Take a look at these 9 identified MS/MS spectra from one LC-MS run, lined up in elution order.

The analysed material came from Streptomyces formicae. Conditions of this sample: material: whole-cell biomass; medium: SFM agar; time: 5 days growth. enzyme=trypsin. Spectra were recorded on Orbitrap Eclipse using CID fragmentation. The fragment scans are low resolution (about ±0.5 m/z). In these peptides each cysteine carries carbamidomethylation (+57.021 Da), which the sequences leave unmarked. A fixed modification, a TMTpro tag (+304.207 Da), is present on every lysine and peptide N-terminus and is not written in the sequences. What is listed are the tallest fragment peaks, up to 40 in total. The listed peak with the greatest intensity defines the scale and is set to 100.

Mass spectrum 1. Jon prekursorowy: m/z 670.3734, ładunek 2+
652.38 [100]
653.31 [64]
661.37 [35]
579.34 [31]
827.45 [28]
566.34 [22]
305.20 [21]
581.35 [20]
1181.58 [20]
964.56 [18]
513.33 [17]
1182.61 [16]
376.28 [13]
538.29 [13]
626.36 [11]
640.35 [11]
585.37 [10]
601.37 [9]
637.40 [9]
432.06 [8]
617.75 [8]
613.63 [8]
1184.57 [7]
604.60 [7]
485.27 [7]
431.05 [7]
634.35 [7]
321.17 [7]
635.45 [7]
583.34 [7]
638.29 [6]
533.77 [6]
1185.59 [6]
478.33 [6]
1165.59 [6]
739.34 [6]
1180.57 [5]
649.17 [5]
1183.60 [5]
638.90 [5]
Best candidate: AHPEGAQAVR
Reliability: 99%
Lower-ranked matches: none
Elemental formula: C51[13C]7H95N17[15N]2O17; Calculated mass: 1338.7329 Da; Mass error: -0.5 ppm; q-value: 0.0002; Protein's organism: Streptomyces formicae; Precursor neutral mass: 1338.732 Da
Labelled peaks:
  601.37 y6
  827.45 y8
  964.56 y9
  376.28 b1
  513.33 b2
  739.34 b4
  533.77 b8^2+
  1165.59 b9
  485.27 a2
  661.37 parent-18^2+

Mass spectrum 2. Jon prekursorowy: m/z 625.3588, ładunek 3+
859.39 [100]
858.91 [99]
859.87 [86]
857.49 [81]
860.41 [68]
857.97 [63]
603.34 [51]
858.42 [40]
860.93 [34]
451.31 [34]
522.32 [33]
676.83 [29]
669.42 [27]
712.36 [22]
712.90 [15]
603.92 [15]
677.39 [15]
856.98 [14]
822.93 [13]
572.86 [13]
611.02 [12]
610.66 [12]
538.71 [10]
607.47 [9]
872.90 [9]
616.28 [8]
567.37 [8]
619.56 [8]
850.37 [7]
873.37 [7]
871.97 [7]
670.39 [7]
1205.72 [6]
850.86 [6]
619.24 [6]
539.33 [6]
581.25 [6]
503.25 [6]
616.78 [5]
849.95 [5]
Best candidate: TRPTGSTAEFAK
Reliability: 90%
Lower-ranked matches: none
Elemental formula: C70[13C]14H138N18[15N]4O25; Calculated mass: 1873.0555 Da; Mass error: -0.5 ppm; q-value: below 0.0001; Protein's organism: Streptomyces formicae; Precursor neutral mass: 1873.055 Da
Labelled peaks:
  451.31 y1
  522.32 y2
  669.42 y3
  503.25 b7^2+
  538.71 b8^2+
  1205.72 b9
  603.34 b9^2+
  676.83 b10^2+
  712.36 b11^2+
  619.56 parent-18^3+
  670.39 y3 iso1

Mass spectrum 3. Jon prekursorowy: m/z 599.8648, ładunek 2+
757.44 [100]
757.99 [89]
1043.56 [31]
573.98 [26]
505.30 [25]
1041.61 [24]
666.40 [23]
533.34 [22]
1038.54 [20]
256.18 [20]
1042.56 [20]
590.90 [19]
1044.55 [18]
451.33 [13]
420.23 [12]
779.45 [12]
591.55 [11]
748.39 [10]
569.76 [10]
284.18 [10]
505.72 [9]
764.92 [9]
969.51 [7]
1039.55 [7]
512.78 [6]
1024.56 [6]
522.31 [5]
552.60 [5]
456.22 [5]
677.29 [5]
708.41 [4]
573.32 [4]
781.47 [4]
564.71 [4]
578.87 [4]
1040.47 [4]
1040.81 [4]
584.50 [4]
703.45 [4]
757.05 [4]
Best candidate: LDAVHALR
Reliability: 90%
Lower-ranked matches: none
Elemental formula: C47[13C]7H92N14[15N]2O14; Calculated mass: 1197.7154 Da; Mass error: -0.3 ppm; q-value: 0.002; Protein's organism: Streptomyces formicae; Precursor neutral mass: 1197.715 Da
Labelled peaks:
  666.40 y6
  781.47 y7
  533.34 b2
  703.45 b4
  1024.56 b7
  505.30 a2
  590.90 parent-18^2+

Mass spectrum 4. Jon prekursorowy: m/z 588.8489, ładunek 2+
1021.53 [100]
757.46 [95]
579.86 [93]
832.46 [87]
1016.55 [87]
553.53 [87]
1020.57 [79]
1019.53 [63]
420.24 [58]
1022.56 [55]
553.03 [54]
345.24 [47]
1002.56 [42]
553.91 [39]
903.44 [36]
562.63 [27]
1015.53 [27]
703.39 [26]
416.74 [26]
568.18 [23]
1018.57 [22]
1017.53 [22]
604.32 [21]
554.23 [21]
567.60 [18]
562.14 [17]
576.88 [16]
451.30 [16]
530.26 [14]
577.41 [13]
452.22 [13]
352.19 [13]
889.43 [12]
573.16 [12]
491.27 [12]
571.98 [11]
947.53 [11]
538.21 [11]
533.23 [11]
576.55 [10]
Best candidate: DALVEAVR
Reliability: 95%
Lower-ranked matches: DAIVEGLR [5%]
Elemental formula: C45[13C]7H90N12[15N]2O16; Calculated mass: 1175.6835 Da; Mass error: -0.2 ppm; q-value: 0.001; Precursor neutral mass: 1175.683 Da
Labelled peaks (first sequence):
  345.24 y3
  757.46 y7
  420.24 b1
  491.27 b2
  604.32 b3
  703.39 b4
  832.46 b5
  903.44 b6
  1002.56 b7
  579.86 parent-18^2+

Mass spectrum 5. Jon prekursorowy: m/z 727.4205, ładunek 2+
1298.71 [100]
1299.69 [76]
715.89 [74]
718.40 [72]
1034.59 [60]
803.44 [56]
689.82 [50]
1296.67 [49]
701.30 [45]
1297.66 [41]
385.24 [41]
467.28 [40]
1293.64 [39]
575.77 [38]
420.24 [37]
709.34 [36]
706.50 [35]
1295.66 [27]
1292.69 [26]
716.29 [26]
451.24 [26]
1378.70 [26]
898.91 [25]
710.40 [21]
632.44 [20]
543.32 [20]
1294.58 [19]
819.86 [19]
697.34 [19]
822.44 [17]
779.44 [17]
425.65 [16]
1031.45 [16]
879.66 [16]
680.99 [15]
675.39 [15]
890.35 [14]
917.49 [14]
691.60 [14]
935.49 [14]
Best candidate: DVLFAAASLSR
Reliability: 90%
Lower-ranked matches: none
Elemental formula: C59[13C]7H109N15[15N]2O19; Calculated mass: 1452.8261 Da; Mass error: +0.2 ppm; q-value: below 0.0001; Precursor neutral mass: 1452.826 Da
Labelled peaks:
  675.39 y7
  822.44 y8
  935.49 y9
  1034.59 y10
  420.24 b1
  632.44 b3
  779.44 b4
  917.49 y9-18
  718.40 parent-18^2+

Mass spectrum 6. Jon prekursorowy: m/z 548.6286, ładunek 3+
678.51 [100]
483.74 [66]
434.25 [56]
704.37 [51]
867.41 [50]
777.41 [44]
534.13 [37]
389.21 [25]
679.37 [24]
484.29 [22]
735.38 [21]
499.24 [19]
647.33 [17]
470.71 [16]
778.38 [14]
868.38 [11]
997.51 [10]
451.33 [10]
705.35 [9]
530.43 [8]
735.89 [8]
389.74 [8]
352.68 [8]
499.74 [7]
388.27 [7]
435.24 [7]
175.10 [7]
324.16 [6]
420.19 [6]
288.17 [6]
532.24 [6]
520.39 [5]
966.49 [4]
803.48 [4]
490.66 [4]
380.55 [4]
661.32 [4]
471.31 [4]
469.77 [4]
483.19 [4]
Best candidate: NDLGYVENFLR
Reliability: 99%
Lower-ranked matches: none
Elemental formula: C68[13C]7H115N17[15N]2O22; Calculated mass: 1642.8640 Da; Mass error: +0.0 ppm; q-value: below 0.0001; Precursor neutral mass: 1642.864 Da
Labelled peaks:
  175.10 y1
  288.17 y2
  777.41 y6
  389.21 y6^2+
  470.71 y7^2+
  997.51 y8
  499.24 y8^2+
  534.13 b2
  647.33 b3
  324.16 b3^2+
  704.37 b4
  352.68 b4^2+
  867.41 b5
  434.25 b5^2+
  966.49 b6
  483.74 b6^2+
  735.38 b10^2+
  532.24 y4-17
  661.32 y5-17
  678.51 y5 or b9^2+
  705.35 b4 iso1
  778.38 y6 iso1
  868.38 b5 iso1

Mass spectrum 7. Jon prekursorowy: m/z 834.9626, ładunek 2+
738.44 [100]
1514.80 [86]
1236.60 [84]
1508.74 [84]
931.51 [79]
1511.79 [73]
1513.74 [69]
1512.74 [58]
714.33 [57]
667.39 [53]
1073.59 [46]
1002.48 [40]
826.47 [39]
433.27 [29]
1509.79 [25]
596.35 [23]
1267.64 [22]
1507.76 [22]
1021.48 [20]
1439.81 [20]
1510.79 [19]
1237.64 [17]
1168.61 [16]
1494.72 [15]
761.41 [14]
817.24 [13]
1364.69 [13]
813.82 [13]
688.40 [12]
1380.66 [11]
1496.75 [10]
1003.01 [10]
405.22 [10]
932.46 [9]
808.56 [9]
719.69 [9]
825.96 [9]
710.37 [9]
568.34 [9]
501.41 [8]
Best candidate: QYAAPWFVLNR
Reliability: 99%
Lower-ranked matches: none
Elemental formula: C74[13C]7H118N18[15N]2O18; Calculated mass: 1667.9109 Da; Mass error: -0.1 ppm; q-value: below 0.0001; Protein's organism: Streptomyces formicae; Precursor neutral mass: 1667.911 Da
Labelled peaks:
  501.41 y4
  931.51 y7
  1002.48 y8
  1073.59 y9
  1236.60 y10
  433.27 b1
  596.35 b2
  667.39 b3
  738.44 b4
  1021.48 b6
  1168.61 b7
  1267.64 b8
  1380.66 b9
  1494.72 b10
  405.22 a1
  568.34 a2
  710.37 a4
  825.96 parent-18^2+
  932.46 y7 iso1
  1237.64 y10 iso1

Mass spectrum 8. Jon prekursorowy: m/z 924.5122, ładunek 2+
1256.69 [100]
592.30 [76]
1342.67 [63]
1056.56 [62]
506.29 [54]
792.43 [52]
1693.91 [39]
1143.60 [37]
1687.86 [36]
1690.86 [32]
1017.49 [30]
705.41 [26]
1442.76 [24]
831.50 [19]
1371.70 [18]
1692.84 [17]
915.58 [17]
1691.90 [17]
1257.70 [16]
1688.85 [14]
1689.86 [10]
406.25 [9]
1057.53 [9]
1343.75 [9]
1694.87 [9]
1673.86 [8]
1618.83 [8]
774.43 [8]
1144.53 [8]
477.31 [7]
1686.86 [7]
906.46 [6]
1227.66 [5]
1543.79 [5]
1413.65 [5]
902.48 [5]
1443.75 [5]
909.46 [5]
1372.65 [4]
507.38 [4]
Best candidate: TADLSPQPLDAFLR
Reliability: 99%
Lower-ranked matches: none
Elemental formula: C77[13C]7H135N19[15N]2O25; Calculated mass: 1847.0114 Da; Mass error: -0.8 ppm; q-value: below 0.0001; Protein's organism: Streptomyces formicae; Precursor neutral mass: 1847.010 Da
Labelled peaks:
  506.29 y4
  831.50 y7
  1056.56 y9
  1143.60 y10
  1256.69 y11
  1371.70 y12
  1442.76 y13
  406.25 b1
  477.31 b2
  592.30 b3
  705.41 b4
  792.43 b5
  1017.49 b7
  1227.66 b9
  1342.67 b10
  1413.65 b11
  1673.86 b13
  774.43 b5-18
  1543.79 b12-17
  915.58 parent-18^2+
  507.38 y4 iso1
  1057.53 y9 iso1
  1144.53 y10 iso1
  1257.70 y11 iso1
  1343.75 b10 iso1
  1372.65 y12 iso1
  1443.75 y13 iso1

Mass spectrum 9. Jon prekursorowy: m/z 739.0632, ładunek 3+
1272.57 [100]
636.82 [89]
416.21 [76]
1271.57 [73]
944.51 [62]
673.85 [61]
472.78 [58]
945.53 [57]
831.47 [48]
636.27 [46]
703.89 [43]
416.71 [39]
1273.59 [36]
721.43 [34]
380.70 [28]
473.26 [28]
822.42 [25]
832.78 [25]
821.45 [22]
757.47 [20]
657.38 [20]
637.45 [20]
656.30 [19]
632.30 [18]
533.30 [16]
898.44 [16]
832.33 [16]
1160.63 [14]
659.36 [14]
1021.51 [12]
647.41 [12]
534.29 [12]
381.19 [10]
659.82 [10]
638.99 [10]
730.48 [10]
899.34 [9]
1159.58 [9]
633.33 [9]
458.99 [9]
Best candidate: DLVQAIPYLNSYMDIR
Reliability: 90%
Lower-ranked matches: none
Elemental formula: C94[13C]7H160N22[15N]2O29S; Calculated mass: 2214.1679 Da; Mass error: -0.1 ppm; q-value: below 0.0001; Precursor neutral mass: 2214.168 Da
Labelled peaks:
  1271.57 y10
  636.27 y10^2+
  533.30 b2
  632.30 b3
  380.70 b4^2+
  831.47 b5
  416.21 b5^2+
  944.51 b6
  472.78 b6^2+
  659.36 b9^2+
  1021.51 b15^2+
  898.44 y7 or y15^2+
  633.33 b3 iso1
  832.33 b5 iso1